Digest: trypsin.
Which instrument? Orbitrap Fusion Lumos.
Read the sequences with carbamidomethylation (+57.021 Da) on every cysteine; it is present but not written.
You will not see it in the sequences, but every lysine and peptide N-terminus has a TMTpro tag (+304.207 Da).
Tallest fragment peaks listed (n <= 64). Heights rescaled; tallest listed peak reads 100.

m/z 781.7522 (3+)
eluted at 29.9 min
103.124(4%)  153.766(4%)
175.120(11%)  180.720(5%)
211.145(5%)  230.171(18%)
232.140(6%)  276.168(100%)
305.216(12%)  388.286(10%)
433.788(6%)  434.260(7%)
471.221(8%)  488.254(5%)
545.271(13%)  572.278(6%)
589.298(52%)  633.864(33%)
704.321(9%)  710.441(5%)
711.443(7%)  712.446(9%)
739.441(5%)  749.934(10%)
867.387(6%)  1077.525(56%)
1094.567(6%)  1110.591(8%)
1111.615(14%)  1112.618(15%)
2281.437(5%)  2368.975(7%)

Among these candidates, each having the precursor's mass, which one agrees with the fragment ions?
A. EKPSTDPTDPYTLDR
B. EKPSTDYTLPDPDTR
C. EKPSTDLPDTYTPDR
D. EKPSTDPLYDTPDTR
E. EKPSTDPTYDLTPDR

Select D (EKPSTDPLYDTPDTR). Tally of matched b and y ions: 5 for A, 7 for B, 7 for C, 10 for D and 6 for E.

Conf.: high
Ion assignments: 175.120 [y1], 211.145 [int. PL], 276.168 [y2], 305.216 [intact tag], 433.788 [b2++], 434.260 [b1], 471.221 [y4-NH3], 488.254 [y4], 589.298 [y5], 633.864 [b6++], 704.321 [y6], 867.387 [y7], 1077.525 [y9]